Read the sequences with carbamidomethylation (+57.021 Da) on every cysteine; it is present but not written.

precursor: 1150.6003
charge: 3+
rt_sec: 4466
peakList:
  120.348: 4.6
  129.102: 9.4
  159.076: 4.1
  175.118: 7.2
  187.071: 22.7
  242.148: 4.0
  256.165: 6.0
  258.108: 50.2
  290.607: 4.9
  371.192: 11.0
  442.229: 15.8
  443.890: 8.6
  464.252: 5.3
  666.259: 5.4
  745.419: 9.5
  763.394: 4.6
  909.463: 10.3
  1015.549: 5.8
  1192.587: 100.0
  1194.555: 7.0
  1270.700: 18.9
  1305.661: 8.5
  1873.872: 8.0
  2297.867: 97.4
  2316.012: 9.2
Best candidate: DAALALFKDQPFKTELINELPADEEISIYR [0.90]
Theoretical neutral mass: 3448.7766 Da
Mass error: +0.7 ppm
Explained intensity: 56%
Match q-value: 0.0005
Neutral mass: 3448.779 Da
Order taken from the database: D1-A2, L6-E19, P21-D23, E24-Y29
What each peak is: 175.118 [y1], 909.463 [y7], 1192.587 [y10], 1305.661 [y11], 187.071 [b2], 258.108 [b3], 371.192 [b4], 442.229 [b5], 763.394 [y6-NH3], 464.252 [b9-H2O²⁺], 159.076 [a2], 256.165 [int. AAL]

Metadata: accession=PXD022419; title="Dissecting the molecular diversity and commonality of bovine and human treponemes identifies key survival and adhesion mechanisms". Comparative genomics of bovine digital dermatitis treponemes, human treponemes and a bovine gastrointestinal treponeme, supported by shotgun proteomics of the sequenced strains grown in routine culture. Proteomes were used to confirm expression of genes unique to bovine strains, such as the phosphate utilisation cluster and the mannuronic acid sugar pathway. The sample was digested using trypsin. Mass spectrometer used: Q Exactive.